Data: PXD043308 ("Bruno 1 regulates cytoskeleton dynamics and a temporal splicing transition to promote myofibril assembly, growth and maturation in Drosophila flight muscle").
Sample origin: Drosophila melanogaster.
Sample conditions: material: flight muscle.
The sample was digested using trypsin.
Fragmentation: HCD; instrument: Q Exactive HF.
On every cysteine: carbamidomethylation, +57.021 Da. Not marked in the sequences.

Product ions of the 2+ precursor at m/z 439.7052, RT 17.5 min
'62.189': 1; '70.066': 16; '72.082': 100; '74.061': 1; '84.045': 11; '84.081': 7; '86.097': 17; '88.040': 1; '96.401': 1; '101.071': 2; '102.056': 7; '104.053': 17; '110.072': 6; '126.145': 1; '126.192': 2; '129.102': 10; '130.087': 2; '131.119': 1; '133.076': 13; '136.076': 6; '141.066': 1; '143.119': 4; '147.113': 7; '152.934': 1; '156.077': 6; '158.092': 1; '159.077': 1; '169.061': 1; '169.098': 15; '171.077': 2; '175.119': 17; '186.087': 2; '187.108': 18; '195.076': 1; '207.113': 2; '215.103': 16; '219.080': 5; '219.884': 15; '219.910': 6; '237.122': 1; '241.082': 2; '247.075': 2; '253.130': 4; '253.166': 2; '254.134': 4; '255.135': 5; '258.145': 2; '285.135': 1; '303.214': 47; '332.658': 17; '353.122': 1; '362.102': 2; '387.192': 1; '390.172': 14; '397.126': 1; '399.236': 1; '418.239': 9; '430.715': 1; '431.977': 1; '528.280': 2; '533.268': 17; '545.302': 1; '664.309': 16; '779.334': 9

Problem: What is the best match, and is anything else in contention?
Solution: VDMDDKR
Posterior probability: 0.99

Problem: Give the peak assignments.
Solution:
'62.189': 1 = unassigned; '70.066': 16 = unassigned; '72.082': 100 = Imm-V; '74.061': 1 = unassigned; '84.045': 11 = unassigned; '84.081': 7 = Imm-K-NH3; '86.097': 17 = unassigned; '88.040': 1 = Imm-D; '96.401': 1 = unassigned; '101.071': 2 = unassigned; '102.056': 7 = unassigned; '104.053': 17 = Imm-M; '110.072': 6 = unassigned; '126.145': 1 = unassigned; '126.192': 2 = unassigned; '129.102': 10 = unassigned; '130.087': 2 = unassigned; '131.119': 1 = unassigned; '133.076': 13 = unassigned; '136.076': 6 = unassigned; '141.066': 1 = unassigned; '143.119': 4 = unassigned; '147.113': 7 = unassigned; '152.934': 1 = unassigned; '156.077': 6 = unassigned; '158.092': 1 = y1-NH3; '159.077': 1 = unassigned; '169.061': 1 = unassigned; '169.098': 15 = unassigned; '171.077': 2 = unassigned; '175.119': 17 = y1; '186.087': 2 = unassigned; '187.108': 18 = a2; '195.076': 1 = unassigned; '207.113': 2 = unassigned; '215.103': 16 = b2; '219.080': 5 = int DM-CO; '219.884': 15 = unassigned; '219.910': 6 = unassigned; '237.122': 1 = unassigned; '241.082': 2 = unassigned; '247.075': 2 = int DM; '253.130': 4 = unassigned; '253.166': 2 = unassigned; '254.134': 4 = unassigned; '255.135': 5 = unassigned; '258.145': 2 = unassigned; '285.135': 1 = unassigned; '303.214': 47 = y2; '332.658': 17 = y5 2+; '353.122': 1 = unassigned; '362.102': 2 = int DMD; '387.192': 1 = unassigned; '390.172': 14 = y6 2+; '397.126': 1 = unassigned; '399.236': 1 = unassigned; '418.239': 9 = y3; '430.715': 1 = unassigned; '431.977': 1 = unassigned; '528.280': 2 = unassigned; '533.268': 17 = y4; '545.302': 1 = unassigned; '664.309': 16 = y5; '779.334': 9 = y6

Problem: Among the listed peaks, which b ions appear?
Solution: b2.

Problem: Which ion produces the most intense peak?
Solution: The peak at m/z 72.082 belongs to Imm-V, i.e. the immonium ion of valine.